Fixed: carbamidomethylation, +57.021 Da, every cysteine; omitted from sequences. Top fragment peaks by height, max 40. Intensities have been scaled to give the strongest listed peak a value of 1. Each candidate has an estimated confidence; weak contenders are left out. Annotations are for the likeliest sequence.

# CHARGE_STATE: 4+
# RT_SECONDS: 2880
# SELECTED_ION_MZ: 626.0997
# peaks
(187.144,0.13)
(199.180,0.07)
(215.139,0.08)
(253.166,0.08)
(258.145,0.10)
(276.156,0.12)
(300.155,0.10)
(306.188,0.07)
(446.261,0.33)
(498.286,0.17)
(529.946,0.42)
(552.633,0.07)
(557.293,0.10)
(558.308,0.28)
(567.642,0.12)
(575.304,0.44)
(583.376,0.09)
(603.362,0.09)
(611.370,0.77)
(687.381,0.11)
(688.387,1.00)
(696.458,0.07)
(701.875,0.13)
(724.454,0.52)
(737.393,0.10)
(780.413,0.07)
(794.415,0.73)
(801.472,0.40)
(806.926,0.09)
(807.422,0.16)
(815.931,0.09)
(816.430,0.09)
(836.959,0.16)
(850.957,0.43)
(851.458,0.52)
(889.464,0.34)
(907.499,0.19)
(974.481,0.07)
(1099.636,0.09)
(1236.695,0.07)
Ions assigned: 688.387 y(6), 611.370 b(5), 794.415 b(13)++, 851.458 b(14)++ 13C, 724.454 b(6), 575.304 y(5), 850.957 b(14)++, 529.946 b(13)+++, 801.472 y(7), 889.464 y(15)++, 446.261 y(4), 907.499 b(15)++, 498.286 b(4), 807.422 y(14)-NH3++, 701.875 b(11)++, 567.642 b(14)+++, 276.156 y(2), 687.381 y(12)++, 737.393 b(12)++, 557.293 y(5)-H2O, 300.155 int LEG, 258.145 y(2)-H2O, 816.430 y(14)++ 13C, 583.376 a(5), 1099.636 y(10), 806.926 y(14)-H2O++, 815.931 y(14)++, 253.166 b(2)-NH3, 1236.695 y(11), 696.458 a(6), 306.188 b(5)++
Best candidate: LRPMLIFQEHHANILLEGLEK, probability 0.99
Modifications: none; Elemental formula: C114H185N31O30S; Backbone bonds with an ion: 14 of 20; Precursor neutral mass: 2500.370 Da; Residues the ladder does not order: L1-M4, Q8-E9, G18-L19, E20-K21

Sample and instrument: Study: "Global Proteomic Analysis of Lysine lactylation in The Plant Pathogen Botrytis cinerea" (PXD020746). The sample: organism: Botrytis cinerea; strain: B05.10; material: mycelium; genotype: wild type; medium: YEPD; extract: anti-lactyllysine enriched tryptic peptides. For digestion, trypsin was used. Note that the data were acquired on Q Exactive HF with HCD fragmentation.